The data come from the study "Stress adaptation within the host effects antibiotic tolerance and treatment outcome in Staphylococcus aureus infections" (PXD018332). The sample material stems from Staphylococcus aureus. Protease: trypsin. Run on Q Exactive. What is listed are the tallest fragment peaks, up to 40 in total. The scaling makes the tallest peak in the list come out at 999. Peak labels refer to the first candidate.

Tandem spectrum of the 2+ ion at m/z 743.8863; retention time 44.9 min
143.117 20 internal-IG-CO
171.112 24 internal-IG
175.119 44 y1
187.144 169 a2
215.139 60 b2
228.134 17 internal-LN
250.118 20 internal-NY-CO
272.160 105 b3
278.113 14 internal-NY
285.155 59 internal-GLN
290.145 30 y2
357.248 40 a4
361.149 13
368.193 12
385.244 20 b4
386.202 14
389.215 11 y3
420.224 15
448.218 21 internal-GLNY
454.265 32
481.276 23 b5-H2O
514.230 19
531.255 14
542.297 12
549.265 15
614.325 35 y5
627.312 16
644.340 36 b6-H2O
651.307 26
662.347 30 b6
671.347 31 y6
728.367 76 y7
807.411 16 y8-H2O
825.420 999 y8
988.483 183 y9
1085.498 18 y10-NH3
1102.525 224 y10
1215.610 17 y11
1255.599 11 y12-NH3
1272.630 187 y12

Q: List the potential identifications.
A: TIGLNYPGGPQVDR [99%]

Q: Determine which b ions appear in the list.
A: b2, b3, b4 and b6.

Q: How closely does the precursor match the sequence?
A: With a calculated m/z of 743.8861, the error comes to +0.3 ppm.